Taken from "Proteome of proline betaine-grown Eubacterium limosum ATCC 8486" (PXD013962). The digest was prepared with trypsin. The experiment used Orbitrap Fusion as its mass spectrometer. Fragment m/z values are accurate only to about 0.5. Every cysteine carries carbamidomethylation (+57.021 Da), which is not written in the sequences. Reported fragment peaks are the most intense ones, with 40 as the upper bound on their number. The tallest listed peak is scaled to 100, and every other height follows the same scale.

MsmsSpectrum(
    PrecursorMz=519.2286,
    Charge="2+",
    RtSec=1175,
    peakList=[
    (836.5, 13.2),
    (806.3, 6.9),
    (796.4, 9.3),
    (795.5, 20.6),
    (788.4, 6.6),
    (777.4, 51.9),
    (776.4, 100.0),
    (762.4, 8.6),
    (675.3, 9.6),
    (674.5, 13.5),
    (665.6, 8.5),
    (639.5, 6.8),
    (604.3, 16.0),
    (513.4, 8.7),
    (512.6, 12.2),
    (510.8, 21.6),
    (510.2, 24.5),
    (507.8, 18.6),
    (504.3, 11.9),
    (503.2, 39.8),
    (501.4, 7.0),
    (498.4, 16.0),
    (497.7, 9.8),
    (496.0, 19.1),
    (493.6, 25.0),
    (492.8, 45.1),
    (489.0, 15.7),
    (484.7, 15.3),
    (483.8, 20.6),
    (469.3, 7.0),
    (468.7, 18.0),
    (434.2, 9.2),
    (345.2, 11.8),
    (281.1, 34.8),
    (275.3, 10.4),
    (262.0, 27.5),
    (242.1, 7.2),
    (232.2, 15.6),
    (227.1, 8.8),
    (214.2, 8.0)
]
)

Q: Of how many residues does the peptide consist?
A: It contains 9 residues.

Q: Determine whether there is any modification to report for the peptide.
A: None.

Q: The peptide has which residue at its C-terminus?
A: Arginine (R).

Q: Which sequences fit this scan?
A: TCGDCVLGR, 99%

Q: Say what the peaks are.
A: 214.2 -> y_2-H2O, 232.2 -> y_2, 262.0 -> b_2, 345.2 -> y_3, 434.2 -> b_4, 468.7 -> y_8²⁺, 510.2 -> precursor-H2O²⁺, 604.3 -> y_5, 776.4 -> y_7, 777.4 -> y_7 M+1, 788.4 -> b_7-H2O, 806.3 -> b_7

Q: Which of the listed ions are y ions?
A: y2, y3, y5, y7 and y8.